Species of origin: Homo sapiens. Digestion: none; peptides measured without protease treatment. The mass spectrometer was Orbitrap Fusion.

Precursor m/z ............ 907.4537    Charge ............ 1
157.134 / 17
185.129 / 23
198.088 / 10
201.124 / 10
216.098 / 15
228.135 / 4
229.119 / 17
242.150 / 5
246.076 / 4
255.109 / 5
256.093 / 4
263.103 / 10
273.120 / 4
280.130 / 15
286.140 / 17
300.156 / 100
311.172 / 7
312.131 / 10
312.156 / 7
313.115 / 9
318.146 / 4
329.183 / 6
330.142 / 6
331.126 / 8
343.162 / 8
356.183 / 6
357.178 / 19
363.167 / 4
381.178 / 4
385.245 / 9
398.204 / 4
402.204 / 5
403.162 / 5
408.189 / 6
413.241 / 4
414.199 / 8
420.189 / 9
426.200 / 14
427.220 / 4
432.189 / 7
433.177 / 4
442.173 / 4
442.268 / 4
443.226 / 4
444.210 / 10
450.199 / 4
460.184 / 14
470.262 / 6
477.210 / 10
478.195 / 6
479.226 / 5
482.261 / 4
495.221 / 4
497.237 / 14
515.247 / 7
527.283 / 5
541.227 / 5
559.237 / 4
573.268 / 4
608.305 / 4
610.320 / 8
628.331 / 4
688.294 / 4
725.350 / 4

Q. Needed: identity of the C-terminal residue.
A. It is phenylalanine (F).

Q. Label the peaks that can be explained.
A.
ion	m/z
y2	280.130
y3	381.178
y5	495.221
y6	608.305
b2	185.129
b3	300.156
b4	413.241
b5	470.262
b6	527.283
b7	628.331
y3-H2O	363.167
y4-H2O	420.189
y5-H2O	477.210
y5-NH3	478.195
b7-H2O	610.320
b8-NH3	725.350
a2	157.134
a4	385.245
a5	442.268
internal-GGT-H2O	198.088
internal-GGT	216.098
internal-LGG	228.135
internal-GTN-H2O	255.109
internal-GTN	273.120
internal-DLG	286.140
internal-LGGT	329.183
internal-GGTN	330.142
internal-DLGG	343.162

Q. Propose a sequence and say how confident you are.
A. ALDLGGTNF
Probability: 99%